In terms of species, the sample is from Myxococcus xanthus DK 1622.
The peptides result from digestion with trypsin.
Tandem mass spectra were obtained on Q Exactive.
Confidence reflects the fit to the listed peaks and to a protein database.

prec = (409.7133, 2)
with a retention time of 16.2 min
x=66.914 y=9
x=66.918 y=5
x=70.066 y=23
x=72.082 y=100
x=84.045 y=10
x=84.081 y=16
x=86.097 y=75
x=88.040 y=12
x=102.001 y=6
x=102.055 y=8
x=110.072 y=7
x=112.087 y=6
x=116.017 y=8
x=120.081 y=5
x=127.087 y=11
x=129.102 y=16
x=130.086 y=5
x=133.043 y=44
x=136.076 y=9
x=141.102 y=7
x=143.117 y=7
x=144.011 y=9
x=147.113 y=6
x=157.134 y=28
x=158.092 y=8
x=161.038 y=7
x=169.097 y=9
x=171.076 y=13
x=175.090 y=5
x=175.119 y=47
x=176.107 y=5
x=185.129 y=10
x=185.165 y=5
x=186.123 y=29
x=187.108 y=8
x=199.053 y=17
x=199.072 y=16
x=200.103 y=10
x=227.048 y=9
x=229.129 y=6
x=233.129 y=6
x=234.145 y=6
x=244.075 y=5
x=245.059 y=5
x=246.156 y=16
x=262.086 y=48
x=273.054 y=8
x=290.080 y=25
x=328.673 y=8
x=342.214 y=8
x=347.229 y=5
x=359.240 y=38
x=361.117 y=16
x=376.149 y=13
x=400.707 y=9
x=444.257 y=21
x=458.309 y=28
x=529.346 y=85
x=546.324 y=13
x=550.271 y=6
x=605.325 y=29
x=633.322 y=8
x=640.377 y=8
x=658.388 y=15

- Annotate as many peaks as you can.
  * 175.119 = y1
* 246.156 = y2
* 359.240 = y3
* 458.309 = y4
* 529.346 = y5
* 658.388 = y6
* 290.080 = b2
* 361.117 = b3
* 158.092 = y1-NH3
* 229.129 = y2-NH3
* 342.214 = y3-NH3
* 640.377 = y6-H2O
* 133.043 = a1
* 262.086 = a2
* 400.707 = p-H2O++
* 157.134 = int(LA-CO)
* 185.129 = int(LA)
* 72.082 = Imm-V
* 84.045 = Imm-E-H2O
* 86.097 = Imm-L/I
* 102.055 = Imm-E
* 112.087 = Imm-R-NH3

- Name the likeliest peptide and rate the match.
  C[+57.0215]EAVLAR (confident, 99%)

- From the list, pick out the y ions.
  y1, y2, y3, y4, y5 and y6.

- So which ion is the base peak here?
  m/z 72.082 is assigned as Imm-V, that is, the immonium ion of valine.

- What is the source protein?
  Acetylornithine deacetylase (argE, O68873), residues 365 to 371 (other genes whose proteins hold it: 1).